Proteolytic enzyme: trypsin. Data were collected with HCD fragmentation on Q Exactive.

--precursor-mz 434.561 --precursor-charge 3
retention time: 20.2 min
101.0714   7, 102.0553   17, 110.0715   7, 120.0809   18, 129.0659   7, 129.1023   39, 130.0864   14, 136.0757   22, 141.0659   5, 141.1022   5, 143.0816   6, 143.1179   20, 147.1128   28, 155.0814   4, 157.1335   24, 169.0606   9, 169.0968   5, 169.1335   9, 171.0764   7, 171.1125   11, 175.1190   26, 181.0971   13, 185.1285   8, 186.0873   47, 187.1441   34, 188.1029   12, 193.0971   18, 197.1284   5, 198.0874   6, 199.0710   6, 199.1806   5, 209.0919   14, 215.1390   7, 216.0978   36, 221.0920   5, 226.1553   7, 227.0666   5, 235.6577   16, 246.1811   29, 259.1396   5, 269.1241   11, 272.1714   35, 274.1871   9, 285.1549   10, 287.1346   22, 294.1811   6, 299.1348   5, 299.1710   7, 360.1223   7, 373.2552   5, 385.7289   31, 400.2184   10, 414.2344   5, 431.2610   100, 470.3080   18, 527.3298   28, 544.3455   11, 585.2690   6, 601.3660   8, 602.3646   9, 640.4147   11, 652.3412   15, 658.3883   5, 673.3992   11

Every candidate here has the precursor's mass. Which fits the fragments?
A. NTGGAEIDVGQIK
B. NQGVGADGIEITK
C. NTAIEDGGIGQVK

Choose C, NTAIEDGGIGQVK. Looking at matched b and y ions, we get 3 for A, 1 for B and 9 for C.

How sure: 99%
Matched peaks: immonium Q 101.0714, immonium E 102.0553, y1-H2O 129.1023, y1-NH3 130.0864, y1 147.1128, a2 188.1029, b2-H2O 198.0874, b2-NH3 199.0710, b2 216.0978, y2 246.1811, a3 259.1396, b3-H2O 269.1241, internal GQV 285.1549, b3 287.1346, internal IGQ 299.1710, b4 400.2184, y4-NH3 414.2344, y4 431.2610, y5 544.3455, y6 601.3660, y7 658.3883